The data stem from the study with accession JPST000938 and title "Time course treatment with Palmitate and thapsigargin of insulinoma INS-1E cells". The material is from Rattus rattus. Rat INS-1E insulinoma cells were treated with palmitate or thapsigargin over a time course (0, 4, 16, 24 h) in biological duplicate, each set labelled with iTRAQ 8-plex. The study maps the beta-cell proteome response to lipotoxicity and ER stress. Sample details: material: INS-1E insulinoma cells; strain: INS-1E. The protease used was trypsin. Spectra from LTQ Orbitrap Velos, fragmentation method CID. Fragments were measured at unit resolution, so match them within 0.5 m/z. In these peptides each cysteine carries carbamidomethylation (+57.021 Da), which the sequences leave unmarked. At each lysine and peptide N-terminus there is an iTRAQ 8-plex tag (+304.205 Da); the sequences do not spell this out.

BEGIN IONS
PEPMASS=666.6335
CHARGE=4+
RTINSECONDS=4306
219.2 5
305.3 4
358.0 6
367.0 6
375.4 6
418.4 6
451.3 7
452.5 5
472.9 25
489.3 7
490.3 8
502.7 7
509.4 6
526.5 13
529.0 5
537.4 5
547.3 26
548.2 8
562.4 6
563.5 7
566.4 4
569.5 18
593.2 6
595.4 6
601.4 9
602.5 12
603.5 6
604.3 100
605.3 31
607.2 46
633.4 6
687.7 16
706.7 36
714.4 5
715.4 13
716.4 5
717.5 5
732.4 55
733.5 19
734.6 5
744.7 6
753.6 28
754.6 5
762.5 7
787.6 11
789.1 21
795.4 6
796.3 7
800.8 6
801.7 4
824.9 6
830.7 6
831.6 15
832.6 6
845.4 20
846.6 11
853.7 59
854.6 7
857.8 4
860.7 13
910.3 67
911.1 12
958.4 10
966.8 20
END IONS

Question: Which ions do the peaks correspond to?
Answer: [(375.4, "y3+"), (490.3, "y4+"), (547.3, "y5+"), (604.3, "y6+"), (732.4, "y7+"), (845.4, "y8+"), (958.4, "y9+"), (860.7, "y13++"), (418.4, "b1+"), (489.3, "b2+"), (602.5, "b3+"), (717.5, "b4+"), (831.6, "b5+"), (472.9, "b6++"), (753.6, "b8++"), (789.1, "b9++"), (853.7, "b10++"), (910.3, "b11++"), (966.8, "b12++"), (714.4, "y7-H2O+"), (715.4, "y7-NH3+"), (548.2, "y5+ iso1"), (603.5, "b3+ iso1"), (605.3, "y6+ iso1"), (716.4, "y7-NH3+ iso1"), (733.5, "y7+ iso1"), (832.6, "b5+ iso1"), (846.6, "y8+ iso1")]

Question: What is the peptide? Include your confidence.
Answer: LAIDNLEKAELLQGGDSLR
Chance of being right: 99%
Other candidates: -

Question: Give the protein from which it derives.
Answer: Vesicle transport protein SEC20 (Bnip1, Q8VHI8, Rattus norvegicus), residues 104 to 122.

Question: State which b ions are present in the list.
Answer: b1, b2, b3, b4, b5, b6, b8, b9, b10, b11 and b12.

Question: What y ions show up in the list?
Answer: y3, y4, y5, y6, y7, y8, y9 and y13.